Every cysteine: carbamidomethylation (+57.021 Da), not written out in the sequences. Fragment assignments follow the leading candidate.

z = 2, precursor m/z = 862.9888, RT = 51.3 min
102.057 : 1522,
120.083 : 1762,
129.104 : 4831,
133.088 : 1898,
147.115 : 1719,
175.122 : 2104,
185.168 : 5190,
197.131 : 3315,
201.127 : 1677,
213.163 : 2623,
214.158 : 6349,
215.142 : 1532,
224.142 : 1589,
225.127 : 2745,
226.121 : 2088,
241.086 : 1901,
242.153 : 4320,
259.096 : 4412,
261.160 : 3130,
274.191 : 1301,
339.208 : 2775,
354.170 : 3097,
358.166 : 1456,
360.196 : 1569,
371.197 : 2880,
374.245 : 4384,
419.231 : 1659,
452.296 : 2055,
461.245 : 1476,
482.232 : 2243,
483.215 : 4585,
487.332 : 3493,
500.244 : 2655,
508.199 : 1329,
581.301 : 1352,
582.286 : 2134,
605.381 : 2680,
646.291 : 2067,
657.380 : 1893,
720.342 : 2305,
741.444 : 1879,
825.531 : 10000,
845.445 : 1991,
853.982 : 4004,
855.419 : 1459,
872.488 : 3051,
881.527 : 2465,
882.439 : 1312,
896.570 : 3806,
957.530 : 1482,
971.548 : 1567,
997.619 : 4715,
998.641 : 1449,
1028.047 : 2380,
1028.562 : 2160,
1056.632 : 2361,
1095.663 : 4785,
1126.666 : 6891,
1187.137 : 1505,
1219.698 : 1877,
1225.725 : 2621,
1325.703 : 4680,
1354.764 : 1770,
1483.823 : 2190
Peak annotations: 147.115 y1, 261.160 y2, 374.245 y3, 487.332 y4, 825.531 y7, 896.570 y8, 997.619 y9, 1126.666 y10, 1225.725 y11, 1483.823 y13, 242.153 b2, 371.197 b3, 500.244 b4, 129.104 y1-H2O, 224.142 b2-H2O, 225.127 b2-NH3, 354.170 b3-NH3, 482.232 b4-H2O, 483.215 b4-NH3, 581.301 b5-H2O, 582.286 b5-NH3, 882.439 b8-H2O, 214.158 a2, 853.982 precursor-H2O^2, 226.121 internal-PQ, 241.086 internal-EE-H2O, 259.096 internal-EE, 339.208 internal-PQI, 358.166 internal-EEV, 452.296 internal-PQII, 102.057 immonium E
Peptide candidates:
* QLEEVETAPQIILNK [very high]
Modifications: none; Molecular formula: C76H129N19O26; Calculated mass: 1723.9356 Da; Error: +15.9 ppm; Explained intensity: 59%; Cleavages seen: 11 of 14; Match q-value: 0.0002; Precursor neutral mass: 1723.963 Da; Residues whose order the peaks leave open: Q1-L2, P9-I11

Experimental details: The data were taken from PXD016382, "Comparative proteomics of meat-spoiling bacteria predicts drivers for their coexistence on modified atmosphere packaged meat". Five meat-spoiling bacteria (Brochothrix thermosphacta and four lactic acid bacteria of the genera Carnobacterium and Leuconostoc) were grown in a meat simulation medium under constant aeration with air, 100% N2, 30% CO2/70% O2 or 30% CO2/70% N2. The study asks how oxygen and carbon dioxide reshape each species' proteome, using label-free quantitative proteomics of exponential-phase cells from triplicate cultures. The protein sample was treated with trypsin for digestion. Spectra from Q Exactive HF-X, fragmentation method HCD.